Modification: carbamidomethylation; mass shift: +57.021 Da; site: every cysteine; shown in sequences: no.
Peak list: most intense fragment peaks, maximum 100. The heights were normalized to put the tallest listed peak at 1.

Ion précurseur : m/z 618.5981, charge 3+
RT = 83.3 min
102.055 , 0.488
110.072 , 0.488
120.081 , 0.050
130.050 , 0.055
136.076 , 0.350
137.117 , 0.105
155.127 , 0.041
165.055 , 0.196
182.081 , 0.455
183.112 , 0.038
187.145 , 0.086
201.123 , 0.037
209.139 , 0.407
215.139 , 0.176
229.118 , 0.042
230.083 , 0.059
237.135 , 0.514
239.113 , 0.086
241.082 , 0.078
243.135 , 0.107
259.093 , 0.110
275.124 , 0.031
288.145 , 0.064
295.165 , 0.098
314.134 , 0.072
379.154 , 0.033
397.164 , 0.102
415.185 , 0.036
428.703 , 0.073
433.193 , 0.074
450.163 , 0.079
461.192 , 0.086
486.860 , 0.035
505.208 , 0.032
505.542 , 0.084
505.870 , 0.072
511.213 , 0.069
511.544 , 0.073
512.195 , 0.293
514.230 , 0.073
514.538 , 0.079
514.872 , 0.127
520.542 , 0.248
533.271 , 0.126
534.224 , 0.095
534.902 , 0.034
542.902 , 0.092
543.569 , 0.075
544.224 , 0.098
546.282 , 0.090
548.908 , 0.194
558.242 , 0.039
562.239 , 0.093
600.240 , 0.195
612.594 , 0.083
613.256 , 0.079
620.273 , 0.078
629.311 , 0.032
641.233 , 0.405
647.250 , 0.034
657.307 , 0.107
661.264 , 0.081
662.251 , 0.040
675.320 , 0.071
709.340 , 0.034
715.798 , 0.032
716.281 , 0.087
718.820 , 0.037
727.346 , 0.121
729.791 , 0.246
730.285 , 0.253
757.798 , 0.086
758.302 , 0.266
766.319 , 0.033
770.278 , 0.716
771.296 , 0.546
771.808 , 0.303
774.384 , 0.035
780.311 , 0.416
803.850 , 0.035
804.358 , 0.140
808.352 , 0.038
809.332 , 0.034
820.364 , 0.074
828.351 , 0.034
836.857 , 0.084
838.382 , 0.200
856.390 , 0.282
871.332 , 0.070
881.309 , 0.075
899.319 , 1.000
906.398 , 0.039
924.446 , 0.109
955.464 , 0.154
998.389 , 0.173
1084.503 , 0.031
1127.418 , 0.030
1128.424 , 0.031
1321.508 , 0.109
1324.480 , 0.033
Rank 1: HVCDEEEVEGHHTIY [99%]
Chemical formula: C78H112N22O29S
Calculated mass: 1852.7686 Da
Mass error: +2.1 ppm
Share of listed intensity explained: 62%
Bond coverage: 12 of 14
Source protein: Electrogenic sodium bicarbonate cotransporter 1 (SLC4A4, Q9Y6R1)
Species: Homo sapiens
Neutral mass: 1852.772 Da
Stretches of unproven order: H1-V2, G10-H11
What each peak is: 102.055 Imm-E; 110.072 Imm-H; 136.076 Imm-Y; 182.081 y1; 187.145 internal TI-CO; 201.123 internal EV-CO; 209.139 a2; 215.139 internal TI; 229.118 internal EV; 237.135 b2; 239.113 internal HT; 241.082 internal EE-H2O; 259.093 internal EE; 275.124 internal HH; 295.165 y2; 379.154 b3-H2O; 397.164 b3; 415.185 internal EVEG; 428.703 y7 2+; 433.193 internal GHHT; 450.163 b7 2+; 461.192 internal EGHH; 512.195 b4; 533.271 y4; 612.594 prec-H2O 3+; 641.233 b5; 661.264 b11 2+; 709.340 y6-H2O; 727.346 y6; 729.791 b12 2+; 770.278 b6; 780.311 b13 2+; 809.332 y13 2+; 836.857 b14 2+; 838.382 y7-H2O; 856.390 y7; 881.309 b7-H2O; 899.319 b7; 955.464 y8; 998.389 b8; 1084.503 y9; 1127.418 b9; 1128.424 b9 isotope; 1321.508 b11

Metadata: The sample originates from Homo sapiens. The sample: material: prostate tissue, FFPE radical prostatectomy; extract: whole cell protein extract, FASP digest; method: super-SILAC spike-in, SAX fractionation, Q Exactive. The method of fragmentation was HCD.